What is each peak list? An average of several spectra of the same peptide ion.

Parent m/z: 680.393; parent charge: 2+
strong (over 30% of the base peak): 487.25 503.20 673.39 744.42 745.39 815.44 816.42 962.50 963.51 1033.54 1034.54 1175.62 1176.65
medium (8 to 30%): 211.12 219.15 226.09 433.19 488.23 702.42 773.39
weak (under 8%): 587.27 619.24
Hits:
1. AIAAAFAAWLLNK, 99%
Modified residues: none | Formula: C66H102N16O15 | Theoretical neutral mass: 1358.7711 Da | Intensity explained: 84% | Cleavages seen: 7 of 12 | Order not fixed by the main ion series: A1-I2, L10-K13
Fragment ions: y8 = 962.50, y7 = 815.44, y11 = 1175.62, y9 = 1033.54, y4 = 487.25, y5 = 673.39, y6 = 744.42, y11 iso1 = 1176.65, y8 iso1 = 963.51, y9 iso1 = 1034.54, y7 iso1 = 816.42, y6 iso1 = 745.39, y4 iso1 = 488.23

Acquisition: The biological source of the sample is Zea mays. The peptide ions were fragmented by HCD. Fragment masses are of low resolution, good to about 0.5 m/z.